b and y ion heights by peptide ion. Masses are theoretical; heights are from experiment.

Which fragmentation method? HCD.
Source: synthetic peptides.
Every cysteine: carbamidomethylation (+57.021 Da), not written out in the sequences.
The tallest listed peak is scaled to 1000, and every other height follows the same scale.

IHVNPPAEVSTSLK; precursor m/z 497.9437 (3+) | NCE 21
147.113 | 30 (y1);
251.150 | 90 (b2);
260.197 | 20 (y2);
268.158 | 30 (y5^2+);
281.161 | 250 (b5^2+);
317.692 | 200 (y6^2+);
329.687 | 620 (b6^2+);
347.229 | 60 (y3);
350.219 | 50 (b3);
365.206 | 410 (b7^2+);
382.213 | 60 (y7^2+);
429.727 | 490 (b8^2+);
448.277 | 160 (y4);
464.262 | 900 (b4);
466.258 | 130 (y9^2+);
479.261 | 170 (b9^2+);
514.785 | 600 (y10^2+);
522.777 | 60 (b10^2+);
535.309 | 1000 (y5);
561.314 | 610 (b5);
571.806 | 10 (y11^2+);
621.340 | 10 (y12^2+);
634.377 | 690 (y6);
689.870 | 10 (y13^2+);
729.404 | 300 (b7);
763.420 | 560 (y7);
834.457 | 470 (y8);
858.447 | 470 (b8);
931.509 | 130 (y9);
957.515 | 20 (b9)

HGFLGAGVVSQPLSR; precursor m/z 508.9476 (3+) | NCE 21
236.648 | 110 (y4^2+);
262.151 | 30 (y2);
292.153 | 30 (b6^2+);
300.677 | 30 (y5^2+);
320.664 | 90 (b7^2+);
344.193 | 80 (y6^2+);
370.198 | 360 (b8^2+);
375.235 | 20 (y3);
393.727 | 200 (y7^2+);
419.732 | 360 (b9^2+);
455.240 | 20 (b4);
463.248 | 190 (b10^2+);
471.772 | 50 (y9^2+);
472.288 | 1000 (y4);
512.262 | 30 (b5);
527.277 | 10 (b11^2+);
583.299 | 100 (b6);
600.346 | 240 (y5);
640.320 | 620 (b7);
687.378 | 870 (y6);
739.389 | 910 (b8);
786.447 | 380 (y7);
838.457 | 220 (b9);
925.489 | 30 (b10);
1053.548 | 40 (b11)

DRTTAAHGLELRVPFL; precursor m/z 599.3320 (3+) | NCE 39
132.102 | 120 (y1);
272.135 | 30 (b2);
279.170 | 50 (y2);
373.183 | 20 (b3);
376.223 | 90 (y3);
377.186 | 240 (b7^2+);
405.696 | 340 (b8^2+);
462.238 | 60 (b9^2+);
474.231 | 40 (b4);
475.292 | 20 (y4);
526.760 | 120 (b10^2+);
545.268 | 190 (b5);
583.302 | 40 (b11^2+);
590.846 | 60 (y10^2+);
616.305 | 1000 (b6);
631.393 | 60 (y5);
661.352 | 150 (b12^2+);
710.886 | 20 (b13^2+);
744.477 | 180 (y6);
753.364 | 20 (b7);
873.519 | 180 (y7);
986.603 | 100 (y8);
1043.625 | 380 (y9)

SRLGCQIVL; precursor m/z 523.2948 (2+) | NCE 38
132.102 | 150 (y1);
231.170 | 150 (y2);
244.140 | 60 (b2);
287.642 | 100 (b5^2+);
351.671 | 80 (b6^2+);
357.224 | 30 (b3);
408.213 | 20 (b7^2+);
414.246 | 100 (b4);
574.277 | 230 (b5);
702.335 | 1000 (b6);
815.419 | 420 (b7);
914.488 | 70 (b8)

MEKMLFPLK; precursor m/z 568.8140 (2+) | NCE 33
147.113 | 510 (y1);
260.197 | 170 (y2);
261.090 | 230 (b2);
357.250 | 1000 (y3);
389.185 | 80 (b3);
438.772 | 250 (y7^2+);
439.219 | 30 (b7^2+);
503.294 | 80 (y8^2+);
504.318 | 370 (y4);
520.226 | 130 (b4);
617.402 | 230 (y5);
633.310 | 90 (b5);
748.443 | 640 (y6);
780.378 | 230 (b6);
876.538 | 590 (y7);
990.515 | 50 (b8);
1005.580 | 260 (y8)

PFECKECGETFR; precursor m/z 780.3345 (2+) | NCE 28
175.119 | 140 (y1);
245.128 | 460 (b2);
322.187 | 70 (y2);
374.171 | 460 (b3);
423.235 | 220 (y3);
513.737 | 50 (y8^2+);
534.202 | 230 (b4);
552.278 | 40 (y4);
593.753 | 320 (y9^2+);
609.299 | 220 (y5);
658.274 | 700 (y10^2+);
662.297 | 280 (b5);
731.808 | 1000 (y11^2+);
769.330 | 580 (y6);
791.339 | 160 (b6);
898.372 | 800 (y7);
951.370 | 90 (b7);
1008.391 | 20 (b8);
1026.467 | 410 (y8);
1137.434 | 100 (b9);
1186.498 | 650 (y9);
1238.482 | 30 (b10);
1315.541 | 490 (y10);
1385.550 | 60 (b11);
1462.609 | 120 (y11)

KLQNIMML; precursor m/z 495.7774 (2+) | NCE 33
132.102 | 720 (y1);
242.186 | 40 (b2);
263.142 | 610 (y2);
370.245 | 110 (b3);
484.288 | 330 (b4);
597.372 | 1000 (b5);
728.412 | 800 (b6);
859.453 | 230 (b7)

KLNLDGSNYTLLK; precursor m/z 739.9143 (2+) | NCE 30
147.113 | 875 (y1);
242.186 | 375 (b2);
260.197 | 1000 (y2);
356.229 | 146 (b3);
373.281 | 354 (y3);
469.313 | 208 (b4);
474.329 | 250 (y4);
503.254 | 104 (b9^2+);
553.777 | 292 (b10^2+);
584.340 | 416 (b5);
610.320 | 104 (b11^2+);
637.392 | 83 (y5);
666.862 | 21 (b12^2+);
728.394 | 62 (b7);
751.435 | 83 (y6);
838.467 | 83 (y7);
842.437 | 229 (b8);
895.488 | 646 (y8);
1005.500 | 271 (b9);
1010.515 | 792 (y9);
1106.548 | 521 (b10);
1123.599 | 375 (y10);
1219.632 | 833 (b11);
1237.642 | 854 (y11);
1332.716 | 354 (b12);
1350.726 | 437 (y12)

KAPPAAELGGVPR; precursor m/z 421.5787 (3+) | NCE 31
175.119 | 40 (y1);
272.172 | 140 (y2);
297.192 | 20 (b3);
299.687 | 20 (y6^2+);
333.184 | 10 (b7^2+);
371.240 | 20 (y3);
428.262 | 190 (y4);
465.282 | 160 (b5);
485.283 | 1000 (y5);
532.298 | 10 (y11^2+);
536.319 | 180 (b6);
598.367 | 220 (y6);
665.362 | 390 (b7);
727.410 | 50 (y7);
798.447 | 10 (y8)

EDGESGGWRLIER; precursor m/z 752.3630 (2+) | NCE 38
175.119 | 570 (y1);
245.077 | 70 (b2);
302.098 | 90 (b3);
304.162 | 90 (y2);
417.246 | 100 (y3);
431.141 | 20 (b4);
436.759 | 20 (y6^2+);
465.269 | 30 (y7^2+);
493.780 | 40 (y8^2+);
530.330 | 190 (y4);
537.296 | 340 (y9^2+);
630.328 | 1000 (y11^2+);
687.842 | 110 (y12^2+);
974.396 | 40 (b9);
1087.480 | 20 (b10);
1200.564 | 30 (b11);
1329.607 | 70 (b12)

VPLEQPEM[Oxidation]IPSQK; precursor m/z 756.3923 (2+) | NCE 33
147.113 | 70 (y1);
197.128 | 360 (b2);
275.171 | 60 (y2);
310.213 | 120 (b3);
362.203 | 90 (y3);
439.255 | 260 (b4);
459.256 | 1000 (y4);
473.239 | 70 (y8^2+);
537.268 | 10 (y9^2+);
567.314 | 290 (b5);
572.340 | 90 (y5);
601.790 | 10 (y10^2+);
664.366 | 10 (b6);
706.858 | 430 (y12^2+);
719.376 | 60 (y6);
793.409 | 30 (b7);
848.418 | 40 (y7);
940.444 | 60 (b8);
945.471 | 850 (y8);
1053.529 | 110 (b9);
1073.530 | 90 (y9);
1202.572 | 180 (y10);
1315.656 | 140 (y11);
1412.709 | 30 (y12)

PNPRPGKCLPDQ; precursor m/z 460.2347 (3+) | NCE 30
147.076 | 580 (y1);
212.103 | 620 (b2);
233.132 | 10 (b4^2+);
262.103 | 150 (y2);
359.156 | 460 (y3);
374.217 | 20 (b7^2+);
454.232 | 110 (b8^2+);
465.257 | 70 (b4);
472.240 | 40 (y4);
510.774 | 200 (b9^2+);
535.774 | 30 (y9^2+);
559.300 | 30 (b10^2+);
584.301 | 1000 (y10^2+);
616.814 | 170 (b11^2+);
619.331 | 20 (b6);
641.322 | 450 (y11^2+);
747.426 | 30 (b7);
907.457 | 20 (b8);
914.440 | 50 (y8);
1020.541 | 20 (b9)